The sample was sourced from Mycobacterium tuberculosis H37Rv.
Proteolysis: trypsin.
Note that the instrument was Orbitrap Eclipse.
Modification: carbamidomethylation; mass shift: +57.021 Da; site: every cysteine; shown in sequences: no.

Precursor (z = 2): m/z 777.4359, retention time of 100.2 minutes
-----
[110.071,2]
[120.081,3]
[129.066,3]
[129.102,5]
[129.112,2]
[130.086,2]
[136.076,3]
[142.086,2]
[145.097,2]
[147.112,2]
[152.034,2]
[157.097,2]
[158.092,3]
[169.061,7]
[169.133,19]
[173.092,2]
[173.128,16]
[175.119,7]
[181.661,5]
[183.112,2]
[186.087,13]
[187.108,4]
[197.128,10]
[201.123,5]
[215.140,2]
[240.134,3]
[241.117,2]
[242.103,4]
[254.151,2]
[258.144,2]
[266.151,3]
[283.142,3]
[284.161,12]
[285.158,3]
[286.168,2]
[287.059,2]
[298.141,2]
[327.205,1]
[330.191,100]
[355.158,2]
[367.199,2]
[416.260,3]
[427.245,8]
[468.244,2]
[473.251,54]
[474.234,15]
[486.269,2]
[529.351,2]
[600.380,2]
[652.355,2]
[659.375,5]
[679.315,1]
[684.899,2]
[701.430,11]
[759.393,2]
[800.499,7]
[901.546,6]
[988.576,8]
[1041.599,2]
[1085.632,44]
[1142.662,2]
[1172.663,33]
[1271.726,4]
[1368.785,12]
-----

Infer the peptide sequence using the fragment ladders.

The neutral mass of the precursor (m/z 777.4359, 2+) is 1552.857 Da.

y ladder as read from the C-terminus, with water plus a proton (19.018) as the base:
y1 175.119: +156.101 = R
y? 416.260: +241.141 = maybe L/I + Q; order not shown
y? 529.351: +113.091 = L/I
y? 600.380: +71.029 = A
y? 701.430: +101.050 = T
y? 800.499: +99.069 = V
y? 901.546: +101.047 = T
y? 988.576: +87.030 = S
y? 1085.632: +97.056 = P
y? 1172.663: +87.031 = S
y? 1271.726: +99.063 = V
y? 1368.785: +97.059 = P
From: last y ion; to: whole peptide (MH+); difference: 185.08 = maybe A + N, or G + Q; order not shown

Take a proton (1.007) as the start and read the b series from the N-terminus:
b2 186.087: +185.080 = maybe A + N, or G + Q; order not shown
b3 283.142: +97.055 = P

Reading, N- to C-terminus: [185.080 Da]PVSPSTVTAL[241.141 Da]R (unresolved stretches are given as masses). L = Leu or Ile.

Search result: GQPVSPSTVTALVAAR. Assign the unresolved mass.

185.080 Da is GQ, whose residues add up to 185.080.
241.141 Da is VAA, whose residues add up to 241.143.
The whole peptide comes to 1552.857 Da, against 1552.857 measured.

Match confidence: confident
Peaks accounted for: 129.11 imm. R; 158.09 a(2); 169.06 b(2)-17; 175.12 y(1); 186.09 b(2); 266.15 internal PVS-18; 283.14 b(3); 284.16 internal PVS; 416.26 y(4); 468.24 internal PVSPS; 529.35 y(5); 600.38 y(6); 684.90 y(14)^2; 701.43 y(7); 800.50 y(8); 901.55 y(9); 988.58 y(10); 1085.63 y(11); 1172.66 y(12); 1271.73 y(13); 1368.79 y(14)